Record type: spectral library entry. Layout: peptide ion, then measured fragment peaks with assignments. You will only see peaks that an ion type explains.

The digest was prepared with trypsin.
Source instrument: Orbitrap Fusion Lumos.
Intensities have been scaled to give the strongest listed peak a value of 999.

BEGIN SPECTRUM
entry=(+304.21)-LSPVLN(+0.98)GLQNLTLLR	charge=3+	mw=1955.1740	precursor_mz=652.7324
#m/z, norm. int., Ion
1255.731, 182, y11
1238.710, 32, y11-NH3
1237.722, 56, y11-H2O
1142.649, 578, y10
1125.622, 102, y10-NH3
1124.642, 29, y10-H2O
1099.667, 35, b8
1027.620, 219, y9
986.580, 118, b7
970.600, 122, y8
857.518, 420, y7
840.493, 95, y7-NH3
839.503, 34, y7-H2O
814.535, 174, b5
729.458, 386, y6
712.438, 39, y6-NH3
701.450, 999, b4
673.456, 232, a4
615.418, 115, y5
602.385, 28, b3
584.374, 26, b3-H2O
505.329, 811, b2
502.333, 223, y4
487.319, 445, b2-H2O
477.336, 28, a2
457.243, 51, int QNLT
420.258, 85, y7-H2O^2
418.298, 263, b1
401.286, 77, y3
390.304, 54, a1
384.260, 29, y3-NH3
305.214, 46, whole tag
288.202, 74, y2
286.139, 62, int LN(+0.98)G
175.119, 95, y1
END SPECTRUM
Confidence in the match: near certain

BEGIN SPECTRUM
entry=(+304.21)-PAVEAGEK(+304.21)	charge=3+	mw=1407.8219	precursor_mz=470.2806
#m/z, norm. int., Ion
837.464, 32, y5
829.473, 43, b6
819.452, 35, y5-H2O
772.455, 43, b5
708.422, 159, y4
701.416, 418, b4
673.421, 42, a4
637.384, 352, y3
619.375, 30, y3-H2O
580.363, 154, y2
572.373, 759, b3
562.353, 47, y2-H2O
544.378, 190, a3
473.305, 999, b2
451.320, 769, y1
445.310, 138, a2
305.214, 155, whole tag
281.679, 112, y2-H2O^2
258.109, 24, int EAG
229.118, 38, int VE
201.123, 28, int VE-CO
END SPECTRUM
Confidence in the match: near certain

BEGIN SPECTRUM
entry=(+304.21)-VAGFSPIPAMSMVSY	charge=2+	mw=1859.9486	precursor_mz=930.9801
#m/z, norm. int., Ion
1344.729, 39, b11-H2O
976.577, 999, b7
948.584, 205, a7
885.379, 45, y8
863.497, 44, b6
845.483, 45, b6-H2O
766.441, 439, b5
748.431, 175, b5-H2O
679.409, 191, b4
651.413, 55, a4
532.343, 38, b3
518.208, 44, int PAMSM
475.320, 106, b2
404.282, 126, b1
387.168, 138, int PAMS
318.147, 43, int SMV
300.137, 87, int PAM
269.113, 52, y2
219.080, 62, int MS
169.096, 153, int PA
END SPECTRUM
Confidence in the match: near certain